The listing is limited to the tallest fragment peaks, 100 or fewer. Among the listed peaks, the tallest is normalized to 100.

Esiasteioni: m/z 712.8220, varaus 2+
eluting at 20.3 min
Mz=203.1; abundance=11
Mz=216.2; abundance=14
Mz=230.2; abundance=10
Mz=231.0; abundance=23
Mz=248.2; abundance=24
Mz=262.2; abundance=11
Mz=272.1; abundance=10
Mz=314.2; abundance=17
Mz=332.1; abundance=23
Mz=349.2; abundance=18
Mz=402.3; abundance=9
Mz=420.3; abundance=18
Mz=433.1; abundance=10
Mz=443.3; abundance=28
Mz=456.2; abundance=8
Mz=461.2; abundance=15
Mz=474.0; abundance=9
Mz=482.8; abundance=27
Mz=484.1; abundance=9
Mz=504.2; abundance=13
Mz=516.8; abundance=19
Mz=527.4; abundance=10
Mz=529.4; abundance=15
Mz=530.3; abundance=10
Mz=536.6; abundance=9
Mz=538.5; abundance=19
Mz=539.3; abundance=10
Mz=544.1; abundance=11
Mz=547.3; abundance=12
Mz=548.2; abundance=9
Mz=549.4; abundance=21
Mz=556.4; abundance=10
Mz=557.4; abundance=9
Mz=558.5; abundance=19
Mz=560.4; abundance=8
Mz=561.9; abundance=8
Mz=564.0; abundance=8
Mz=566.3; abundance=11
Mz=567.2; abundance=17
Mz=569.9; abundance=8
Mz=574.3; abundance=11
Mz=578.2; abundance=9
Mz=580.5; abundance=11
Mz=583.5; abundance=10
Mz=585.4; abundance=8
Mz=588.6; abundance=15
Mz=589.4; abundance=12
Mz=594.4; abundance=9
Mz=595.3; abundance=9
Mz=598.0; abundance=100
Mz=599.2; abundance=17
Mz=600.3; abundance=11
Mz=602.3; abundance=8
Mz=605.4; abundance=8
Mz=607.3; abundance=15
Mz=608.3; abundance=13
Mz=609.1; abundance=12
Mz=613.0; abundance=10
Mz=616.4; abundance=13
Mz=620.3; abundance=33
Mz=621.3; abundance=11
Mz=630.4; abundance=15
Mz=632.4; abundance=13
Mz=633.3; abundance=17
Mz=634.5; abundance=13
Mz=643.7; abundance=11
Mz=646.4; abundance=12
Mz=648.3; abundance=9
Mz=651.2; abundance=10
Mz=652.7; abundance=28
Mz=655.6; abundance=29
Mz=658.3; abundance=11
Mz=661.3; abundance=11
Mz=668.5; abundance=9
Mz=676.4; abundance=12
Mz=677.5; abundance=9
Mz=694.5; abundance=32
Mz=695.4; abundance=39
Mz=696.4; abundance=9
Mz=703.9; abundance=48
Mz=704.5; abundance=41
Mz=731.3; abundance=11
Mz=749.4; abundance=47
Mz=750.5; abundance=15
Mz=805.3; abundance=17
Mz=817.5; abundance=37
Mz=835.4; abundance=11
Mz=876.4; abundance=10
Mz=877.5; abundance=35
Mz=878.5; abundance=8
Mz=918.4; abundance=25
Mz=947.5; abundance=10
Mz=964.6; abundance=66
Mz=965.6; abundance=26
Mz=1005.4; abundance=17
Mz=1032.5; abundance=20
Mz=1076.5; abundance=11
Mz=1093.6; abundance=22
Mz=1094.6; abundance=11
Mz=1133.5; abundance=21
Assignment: DDTESKEAEATTK, probability 0.99
Mods: none; Formula: C56H93N15O28; Error: -1.4 ppm; Share of listed intensity explained: 44%; Cleavages seen: 10 of 12; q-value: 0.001; Precursor neutral mass: 1423.629 Da; Specificity: one end was not made by the enzyme
Explained peaks: 248.2 (y2) | 349.2 (y3) | 420.3 (y4) | 549.4 (y5) | 620.3 (y6) | 749.4 (y7) | 877.5 (y8) | 964.6 (y9) | 1093.6 (y10) | 598.0 (y11++) | 231.0 (b2) | 332.1 (b3) | 461.2 (b4) | 548.2 (b5) | 676.4 (b6) | 805.3 (b7) | 876.4 (b8) | 1005.4 (b9) | 1076.5 (b10) | 230.2 (y2-H2O) | 402.3 (y4-H2O) | 731.3 (y7-H2O) | 947.5 (y9-NH3) | 314.2 (b3-H2O) | 443.3 (b4-H2O) | 658.3 (b6-H2O) | 203.1 (a2) | 703.9 (parent-H2O++) | 621.3 (y6 M+1) | 750.5 (y7 M+1) | 878.5 (y8 M+1) | 965.6 (y9 M+1) | 1094.6 (y10 M+1)

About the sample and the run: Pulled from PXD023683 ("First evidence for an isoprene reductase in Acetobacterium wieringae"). Recorded for this sample: organism: enrichment culture (Acetobacterium wieringae and Comamonas sp.); material: cells; medium: H2/bicarbonate minimal medium; treatment: isoprene; time: 10 days. Proteolytic enzyme: trypsin. Run on Orbitrap Fusion Lumos, fragmented with HCD. The fragment scans are low resolution (about ±0.5 m/z).